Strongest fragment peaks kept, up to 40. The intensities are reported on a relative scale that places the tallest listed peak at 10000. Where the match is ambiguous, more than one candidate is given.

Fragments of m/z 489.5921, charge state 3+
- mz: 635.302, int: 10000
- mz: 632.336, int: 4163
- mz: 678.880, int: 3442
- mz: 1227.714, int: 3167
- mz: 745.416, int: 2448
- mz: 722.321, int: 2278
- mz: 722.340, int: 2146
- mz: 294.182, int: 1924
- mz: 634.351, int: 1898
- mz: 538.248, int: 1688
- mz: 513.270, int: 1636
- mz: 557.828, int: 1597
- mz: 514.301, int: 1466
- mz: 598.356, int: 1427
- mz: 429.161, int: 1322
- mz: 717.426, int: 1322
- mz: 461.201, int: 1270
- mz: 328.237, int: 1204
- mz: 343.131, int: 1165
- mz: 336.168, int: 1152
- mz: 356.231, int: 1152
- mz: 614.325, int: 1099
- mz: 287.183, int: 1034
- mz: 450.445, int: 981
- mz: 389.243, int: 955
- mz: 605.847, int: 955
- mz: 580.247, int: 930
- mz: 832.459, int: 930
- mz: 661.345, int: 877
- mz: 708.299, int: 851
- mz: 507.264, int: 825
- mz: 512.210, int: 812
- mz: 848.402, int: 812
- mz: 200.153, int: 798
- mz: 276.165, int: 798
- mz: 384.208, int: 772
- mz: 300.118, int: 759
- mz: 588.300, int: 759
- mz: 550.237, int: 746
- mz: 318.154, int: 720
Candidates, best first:
  FKGLGEISPDEFK | confident, 99%
Molecular formula: C68H103N15O21
Theoretical neutral mass: 1465.7453 Da
Precursor mass error: +6.2 ppm
Explained intensity: 47%
Cleavages seen: 6 of 12
Precursor neutral mass: 1465.754 Da
Order not shown by the fragments: F1-K2, G3-E6, D10-E11, F12-K13
Identified fragments:
* 276.17 = b2
* 294.18 = y2
* 300.12 = internal-SPD
* 318.15 = y5^2
* 356.23 = internal-KGLG
* 429.16 = internal-SPDE
* 538.25 = y4
* 614.33 = b6-H2O
* 632.34 = b6
* 635.30 = y5
* 717.43 = a7
* 722.34 = y6
* 745.42 = b7
* 832.46 = b8

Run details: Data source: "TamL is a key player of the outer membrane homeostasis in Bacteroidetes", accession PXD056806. Taxonomy: Flavobacterium johnsoniae. The sample: medium: CYE medium. Enzyme used for proteolysis: trypsin. Run on timsTOF Pro.